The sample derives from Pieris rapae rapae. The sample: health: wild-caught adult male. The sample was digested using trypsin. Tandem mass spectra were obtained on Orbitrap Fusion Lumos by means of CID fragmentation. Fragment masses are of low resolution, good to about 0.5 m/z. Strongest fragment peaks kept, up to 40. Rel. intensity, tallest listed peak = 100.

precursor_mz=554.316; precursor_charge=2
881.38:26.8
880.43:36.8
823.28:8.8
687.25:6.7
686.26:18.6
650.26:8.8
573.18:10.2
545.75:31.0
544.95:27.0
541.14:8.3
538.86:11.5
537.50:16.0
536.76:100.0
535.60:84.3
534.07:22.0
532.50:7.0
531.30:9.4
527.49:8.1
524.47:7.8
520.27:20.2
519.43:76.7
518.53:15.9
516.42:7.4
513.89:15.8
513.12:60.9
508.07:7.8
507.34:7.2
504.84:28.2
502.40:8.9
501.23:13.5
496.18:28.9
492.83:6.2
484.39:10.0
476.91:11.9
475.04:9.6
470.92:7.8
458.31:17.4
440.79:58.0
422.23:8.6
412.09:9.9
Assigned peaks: {"422.23": "b4", "440.79": "y8^2", "458.31": "y4", "504.84": "y9^2", "507.34": "a5", "573.18": "y5", "650.26": "b6", "686.26": "y6", "687.25": "y6 M+1", "823.28": "y7", "880.43": "y8", "881.38": "y8 M+1"}
First choice: VQGHLDALVR (prob. 0.99)
Mods: none
Share of listed intensity explained: 27%
Bonds covered: 6 of 9
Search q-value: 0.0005
Source protein: Uncharacterized protein (PIBRA_LOCUS11085, A0A9P0TTM9)
Residues: 33-42
Observed mass: 1106.617 Da
Residues the ladder does not order: A7-R10